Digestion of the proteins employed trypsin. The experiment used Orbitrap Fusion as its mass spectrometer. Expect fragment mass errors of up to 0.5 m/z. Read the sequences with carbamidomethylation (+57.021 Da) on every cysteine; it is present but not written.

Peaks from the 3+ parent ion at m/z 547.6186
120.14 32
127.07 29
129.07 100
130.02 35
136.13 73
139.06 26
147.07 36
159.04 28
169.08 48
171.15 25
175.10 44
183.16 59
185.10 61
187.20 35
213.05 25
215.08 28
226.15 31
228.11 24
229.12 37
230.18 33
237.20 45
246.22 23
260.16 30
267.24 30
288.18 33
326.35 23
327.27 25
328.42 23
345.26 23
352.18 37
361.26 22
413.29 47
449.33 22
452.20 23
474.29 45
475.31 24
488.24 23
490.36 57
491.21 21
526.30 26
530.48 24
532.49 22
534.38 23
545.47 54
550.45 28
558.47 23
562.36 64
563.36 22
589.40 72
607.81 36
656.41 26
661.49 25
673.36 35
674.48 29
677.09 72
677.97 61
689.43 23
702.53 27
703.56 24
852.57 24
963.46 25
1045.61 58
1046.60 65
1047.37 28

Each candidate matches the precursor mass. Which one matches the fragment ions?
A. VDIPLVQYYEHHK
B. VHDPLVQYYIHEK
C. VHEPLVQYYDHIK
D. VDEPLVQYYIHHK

Option B. Matches (b and y ions) = 4 for A, 15 for B, 7 for C and 4 for D.

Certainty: 99%
Interpreted peaks: imm(Y) 136.13; y1 147.07; b2 237.20; y5++ 345.26; b3 352.18; y3 413.29; b4 449.33; y4 526.30; a5 534.38; b9++ 558.47; b5 562.36; b5 iso1 563.36; b6 661.49; y5 689.43; y6 852.57